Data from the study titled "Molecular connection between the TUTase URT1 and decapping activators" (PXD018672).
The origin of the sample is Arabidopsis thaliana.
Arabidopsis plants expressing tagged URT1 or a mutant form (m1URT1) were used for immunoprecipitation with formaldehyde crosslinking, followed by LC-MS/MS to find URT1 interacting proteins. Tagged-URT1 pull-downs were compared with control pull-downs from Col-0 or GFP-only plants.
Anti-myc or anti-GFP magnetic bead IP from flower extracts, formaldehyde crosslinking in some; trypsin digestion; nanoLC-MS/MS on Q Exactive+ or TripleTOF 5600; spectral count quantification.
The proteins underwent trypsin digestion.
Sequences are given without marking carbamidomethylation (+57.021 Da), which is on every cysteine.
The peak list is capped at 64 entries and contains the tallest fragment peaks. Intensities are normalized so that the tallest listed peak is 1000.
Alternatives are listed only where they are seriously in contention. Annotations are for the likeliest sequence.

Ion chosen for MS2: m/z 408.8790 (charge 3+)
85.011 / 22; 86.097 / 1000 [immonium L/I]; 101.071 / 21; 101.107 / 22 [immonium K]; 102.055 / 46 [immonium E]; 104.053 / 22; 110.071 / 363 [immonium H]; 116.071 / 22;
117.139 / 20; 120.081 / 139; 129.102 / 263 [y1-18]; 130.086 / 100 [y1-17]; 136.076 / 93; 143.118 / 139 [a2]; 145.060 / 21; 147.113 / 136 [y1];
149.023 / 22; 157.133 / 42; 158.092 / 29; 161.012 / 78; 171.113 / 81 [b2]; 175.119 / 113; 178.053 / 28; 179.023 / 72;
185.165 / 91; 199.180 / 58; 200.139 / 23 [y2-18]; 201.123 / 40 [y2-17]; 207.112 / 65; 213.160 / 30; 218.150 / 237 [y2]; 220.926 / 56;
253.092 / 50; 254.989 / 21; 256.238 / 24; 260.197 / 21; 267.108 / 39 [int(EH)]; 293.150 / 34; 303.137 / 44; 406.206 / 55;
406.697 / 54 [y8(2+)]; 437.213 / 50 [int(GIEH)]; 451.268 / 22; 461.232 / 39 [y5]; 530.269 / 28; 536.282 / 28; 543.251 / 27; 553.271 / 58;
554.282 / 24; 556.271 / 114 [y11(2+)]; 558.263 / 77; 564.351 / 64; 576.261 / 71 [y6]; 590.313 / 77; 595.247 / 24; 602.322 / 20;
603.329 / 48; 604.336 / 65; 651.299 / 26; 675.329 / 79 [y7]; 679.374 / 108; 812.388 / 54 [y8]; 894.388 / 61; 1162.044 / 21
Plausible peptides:
1) IGIEHVDGADAK | 99%
Modifications: none
Chemical formula: C52H85N15O19
Precursor mass error: +0.5 ppm
Explained intensity: 59%
Backbone bonds with an ion: 8 of 11
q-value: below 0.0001
Observed mass: 1223.615 Da